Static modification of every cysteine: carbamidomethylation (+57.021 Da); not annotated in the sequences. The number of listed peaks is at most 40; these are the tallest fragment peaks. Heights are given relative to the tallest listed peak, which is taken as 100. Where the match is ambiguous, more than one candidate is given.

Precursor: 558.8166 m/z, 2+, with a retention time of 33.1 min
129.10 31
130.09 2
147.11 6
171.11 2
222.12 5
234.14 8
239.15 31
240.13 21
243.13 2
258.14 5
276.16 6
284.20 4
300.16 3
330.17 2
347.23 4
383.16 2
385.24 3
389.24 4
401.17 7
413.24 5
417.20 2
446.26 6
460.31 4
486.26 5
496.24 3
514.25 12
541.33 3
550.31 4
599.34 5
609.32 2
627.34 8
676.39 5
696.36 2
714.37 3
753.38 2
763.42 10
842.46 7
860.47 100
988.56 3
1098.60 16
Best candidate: QKPSSELLSK
ID confidence: firm
Alternatives: none in contention
Elemental formula: C48H85N13O17 | Monoisotopic mass: 1115.6186 Da | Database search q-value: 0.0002 | Observed mass: 1115.619 Da | Order not fixed by the main ion series: S5-E6
Matched peaks: 860.47 (y8); 129.10 (y1-H2O); 239.15 (b2-H2O); 240.13 (b2-NH3); 514.25 (internal PSSEL); 763.42 (y7); 627.34 (internal PSSELL); 234.14 (y2); 401.17 (internal PSSE); 842.46 (y8-H2O); 147.11 (y1); 676.39 (y6); 460.31 (y4); 550.31 (precursor-NH3 2+); 347.23 (y3); 988.56 (y9); 243.13 (internal EL); 330.17 (internal SEL); 130.09 (y1-NH3); 753.38 (b7-NH3); 417.20 (internal SSEL)

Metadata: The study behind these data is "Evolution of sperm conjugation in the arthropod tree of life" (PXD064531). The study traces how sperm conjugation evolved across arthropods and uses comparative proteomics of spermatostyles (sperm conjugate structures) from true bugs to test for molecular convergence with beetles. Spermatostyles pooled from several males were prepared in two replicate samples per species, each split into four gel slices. The sample: organism: Cuerna striata; material: spermatostyles (pooled from several males); extract: SDS-PAGE gel slice, in-gel tryptic digest; fraction: gel slice 4. Protein cleavage by trypsin. Run on Orbitrap Fusion Lumos.